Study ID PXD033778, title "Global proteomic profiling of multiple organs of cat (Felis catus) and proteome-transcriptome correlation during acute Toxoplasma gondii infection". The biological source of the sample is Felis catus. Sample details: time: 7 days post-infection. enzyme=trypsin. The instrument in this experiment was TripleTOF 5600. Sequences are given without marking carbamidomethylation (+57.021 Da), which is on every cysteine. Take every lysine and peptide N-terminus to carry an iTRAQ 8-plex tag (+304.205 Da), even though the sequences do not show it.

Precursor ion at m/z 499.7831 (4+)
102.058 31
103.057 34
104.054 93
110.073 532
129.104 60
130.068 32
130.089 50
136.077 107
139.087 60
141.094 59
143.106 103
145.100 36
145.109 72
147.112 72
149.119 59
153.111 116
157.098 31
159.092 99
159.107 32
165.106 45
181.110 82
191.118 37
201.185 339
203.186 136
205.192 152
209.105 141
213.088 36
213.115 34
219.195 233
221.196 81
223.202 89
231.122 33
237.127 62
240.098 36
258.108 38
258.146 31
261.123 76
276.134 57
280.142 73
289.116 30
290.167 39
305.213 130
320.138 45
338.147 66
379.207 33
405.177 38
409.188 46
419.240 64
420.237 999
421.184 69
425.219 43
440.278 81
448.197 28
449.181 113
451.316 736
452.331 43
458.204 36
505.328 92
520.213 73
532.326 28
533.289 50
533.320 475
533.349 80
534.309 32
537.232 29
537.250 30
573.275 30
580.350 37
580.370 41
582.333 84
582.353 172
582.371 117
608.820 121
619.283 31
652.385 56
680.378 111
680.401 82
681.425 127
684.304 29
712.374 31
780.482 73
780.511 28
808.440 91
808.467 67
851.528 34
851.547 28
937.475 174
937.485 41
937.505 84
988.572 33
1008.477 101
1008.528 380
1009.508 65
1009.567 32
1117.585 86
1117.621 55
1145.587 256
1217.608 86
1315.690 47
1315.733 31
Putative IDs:
* DLFQEAHAVVMK (confidence 99%)
Modified residues: only the fixed ones
Chemical formula: C76[13C]14H146N22[15N]2O24S
Monoisotopic mass: 1995.1073 Da
Measured neutral mass: 1995.103 Da
What each peak is:
y1+ +K	451.316
y2+ +M	582.353
y3+ +V	681.425
y4+ +V	780.482
y5+ +A	851.528
y6+ +H	988.572
b1+ +D	420.237
b2+ +L	533.320
b3+ +F	680.401
b4+ +Q	808.440
b5+ +E	937.485
b6+ +A	1008.528
b7+ +H	1145.587
b8++ +A	608.820
b9+ +V	1315.690
a2+	505.328
a3+	652.385
a7+	1117.585
QE-H2O internal	240.098
QE internal	258.108
FQ internal	276.134
AHAV internal	379.207
FQE internal	405.177
immonium M	104.054
immonium H	110.073
cleaved tag	305.213